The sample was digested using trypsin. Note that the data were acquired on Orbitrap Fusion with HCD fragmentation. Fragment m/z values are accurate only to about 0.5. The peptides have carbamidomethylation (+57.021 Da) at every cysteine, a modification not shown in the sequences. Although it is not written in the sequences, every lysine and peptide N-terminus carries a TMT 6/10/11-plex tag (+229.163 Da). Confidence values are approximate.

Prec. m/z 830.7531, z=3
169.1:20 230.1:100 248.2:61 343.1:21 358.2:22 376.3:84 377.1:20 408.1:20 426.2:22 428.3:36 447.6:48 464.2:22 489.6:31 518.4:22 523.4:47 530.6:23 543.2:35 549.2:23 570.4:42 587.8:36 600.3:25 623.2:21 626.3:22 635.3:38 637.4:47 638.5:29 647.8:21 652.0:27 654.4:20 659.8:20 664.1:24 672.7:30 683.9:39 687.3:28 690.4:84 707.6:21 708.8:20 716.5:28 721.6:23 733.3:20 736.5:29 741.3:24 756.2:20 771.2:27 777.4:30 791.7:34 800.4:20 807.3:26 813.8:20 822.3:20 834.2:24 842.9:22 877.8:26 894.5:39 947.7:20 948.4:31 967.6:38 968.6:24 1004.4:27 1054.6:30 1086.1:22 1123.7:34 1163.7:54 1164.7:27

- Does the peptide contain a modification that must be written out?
  Yes. Modification entry: oxidation on M4.

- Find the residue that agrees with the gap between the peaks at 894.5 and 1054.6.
  A gap of 160.1 fits cysteine (C) with carbamidomethylation, residue mass 160.0.

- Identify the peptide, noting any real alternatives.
  VVDM(ox)FGCCLPVCAVNFK [high]

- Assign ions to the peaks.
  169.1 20 unassigned
230.1 100 unassigned
248.2 61 unassigned
343.1 21 unassigned
358.2 22 unassigned
376.3 84 y_1
377.1 20 unassigned
408.1 20 unassigned
426.2 22 unassigned
428.3 36 b_2
447.6 48 unassigned
464.2 22 unassigned
489.6 31 unassigned
518.4 22 unassigned
523.4 47 y_2
530.6 23 unassigned
543.2 35 unassigned
549.2 23 unassigned
570.4 42 unassigned
587.8 36 unassigned
600.3 25 unassigned
623.2 21 unassigned
626.3 22 unassigned
635.3 38 unassigned
637.4 47 y_3
638.5 29 unassigned
647.8 21 unassigned
652.0 27 unassigned
654.4 20 unassigned
659.8 20 unassigned
664.1 24 unassigned
672.7 30 unassigned
683.9 39 unassigned
687.3 28 unassigned
690.4 84 b_4
707.6 21 unassigned
708.8 20 unassigned
716.5 28 unassigned
721.6 23 unassigned
733.3 20 unassigned
736.5 29 y_4
741.3 24 unassigned
756.2 20 unassigned
771.2 27 unassigned
777.4 30 unassigned
791.7 34 unassigned
800.4 20 unassigned
807.3 26 unassigned
813.8 20 unassigned
822.3 20 unassigned
834.2 24 unassigned
842.9 22 unassigned
877.8 26 b_13++
894.5 39 b_6
947.7 20 unassigned
948.4 31 unassigned
967.6 38 y_6
968.6 24 y_6 isotope
1004.4 27 unassigned
1054.6 30 b_7
1086.1 22 unassigned
1123.7 34 unassigned
1163.7 54 y_8
1164.7 27 y_8 isotope